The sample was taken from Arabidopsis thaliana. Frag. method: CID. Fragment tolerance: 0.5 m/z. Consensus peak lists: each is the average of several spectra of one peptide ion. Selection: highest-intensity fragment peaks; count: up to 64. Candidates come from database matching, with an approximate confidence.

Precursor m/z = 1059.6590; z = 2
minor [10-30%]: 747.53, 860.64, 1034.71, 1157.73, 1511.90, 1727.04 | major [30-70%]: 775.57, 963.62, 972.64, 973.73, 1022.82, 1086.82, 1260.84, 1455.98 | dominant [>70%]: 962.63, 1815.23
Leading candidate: [iTRAQ8plex]-SGPTVILLAGLQGVGK[iTRAQ8plex] (0.90)
Molecular formula: C82[13C]14H168N24[15N]2O26 | Intensity explained: 49% | Taxon: Arabidopsis thaliana
Fragment matches: 775.57 [y5-17], 962.63 [y7], 963.62 [y7 iso1], 972.64 [b7], 973.73 [b7 iso1], 1511.90 [b13], 1727.04 [y15]